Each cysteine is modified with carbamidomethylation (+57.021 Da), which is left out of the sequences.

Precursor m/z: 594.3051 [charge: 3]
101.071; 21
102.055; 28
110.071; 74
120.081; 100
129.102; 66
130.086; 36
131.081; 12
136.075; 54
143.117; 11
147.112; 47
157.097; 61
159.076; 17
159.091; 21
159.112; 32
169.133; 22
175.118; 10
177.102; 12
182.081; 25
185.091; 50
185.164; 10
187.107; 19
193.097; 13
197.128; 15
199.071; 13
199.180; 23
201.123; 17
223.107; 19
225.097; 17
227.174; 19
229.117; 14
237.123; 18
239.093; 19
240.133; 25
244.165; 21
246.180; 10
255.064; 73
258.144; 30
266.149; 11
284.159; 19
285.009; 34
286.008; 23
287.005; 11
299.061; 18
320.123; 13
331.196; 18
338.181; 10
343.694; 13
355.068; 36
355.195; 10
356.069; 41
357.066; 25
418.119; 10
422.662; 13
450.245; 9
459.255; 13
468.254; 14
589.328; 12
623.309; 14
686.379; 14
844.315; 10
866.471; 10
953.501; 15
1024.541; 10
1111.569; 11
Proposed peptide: SPVASVESASGEVLHSPK, very high, 99%
Calculated mass: 1779.9003 Da
Matched intensity: 38%
Bonds covered: 11 of 17
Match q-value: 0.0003
Neutral mass: 1779.893 Da
Specificity: one end was not made by the enzyme
Fragment ions:
E immonium	102.055
H immonium	110.071
y1-H2O	129.102
y1-NH3	130.086
y1	147.112
a2	157.097
b2	185.091
int. VAS-H2O	240.133
y2	244.165
int. VAS	258.144
b3-H2O	266.149
b3	284.159
y3	331.196
int. LHS	338.181
b4	355.195
y4-H2O	450.245
y4	468.254
y8	866.471
y9	953.501
y10	1024.541
y11	1111.569

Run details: The analysed material came from Rattus norvegicus. Sample conditions: method: nanoLC-MS/MS, data-dependent acquisition, label-free. The sample was digested using trypsin.